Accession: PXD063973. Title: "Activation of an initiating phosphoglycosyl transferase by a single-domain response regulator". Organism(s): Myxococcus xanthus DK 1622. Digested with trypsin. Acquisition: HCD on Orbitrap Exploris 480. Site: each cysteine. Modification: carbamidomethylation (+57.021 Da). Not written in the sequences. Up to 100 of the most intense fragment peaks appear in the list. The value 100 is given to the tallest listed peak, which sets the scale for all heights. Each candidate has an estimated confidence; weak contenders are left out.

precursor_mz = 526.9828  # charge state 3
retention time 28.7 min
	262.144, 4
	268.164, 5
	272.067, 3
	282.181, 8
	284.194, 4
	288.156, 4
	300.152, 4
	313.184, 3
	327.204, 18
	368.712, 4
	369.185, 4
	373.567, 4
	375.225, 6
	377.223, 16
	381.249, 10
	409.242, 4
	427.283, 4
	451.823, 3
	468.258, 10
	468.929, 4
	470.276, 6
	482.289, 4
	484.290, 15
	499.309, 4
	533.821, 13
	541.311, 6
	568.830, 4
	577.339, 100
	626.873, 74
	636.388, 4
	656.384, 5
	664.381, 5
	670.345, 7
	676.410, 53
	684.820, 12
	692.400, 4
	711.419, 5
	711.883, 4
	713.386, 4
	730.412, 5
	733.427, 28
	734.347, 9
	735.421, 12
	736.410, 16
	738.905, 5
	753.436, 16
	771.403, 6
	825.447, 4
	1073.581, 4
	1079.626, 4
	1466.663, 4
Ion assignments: y10++ 577.339, y11++ 626.873, y12++ 676.410, y13++ 733.427, b3 327.204, y6++ 377.223, y6-NH3 736.410, y6 753.436, y8++ 484.290, y9++ 533.821, y6-H2O 735.421, y5 656.384, y6-NH3++ 368.712, internal SVT 288.156, y10-NH3++ 568.830, b4-NH3 409.242
Peptide: LNVVSVTLPPLRDR
Posterior probability: 99%
Next best: none
Elemental formula: C70H123N21O20
Calculated monoisotopic mass: 1577.9253 Da
Mass error: +0.8 ppm
Intensity explained: 68%
Cleavages seen: 8 of 13
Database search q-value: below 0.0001
Protein match: Sigma-54 dependent DNA-binding response regulator (MXAN_4240, Q1D4K8)
Species: Myxococcus xanthus
Observed mass: 1577.927 Da
Probably co-isolated: RPDVPVALQQVLDK [z=3] - y3 375.225, b4 468.258, b6 664.381, y6 730.412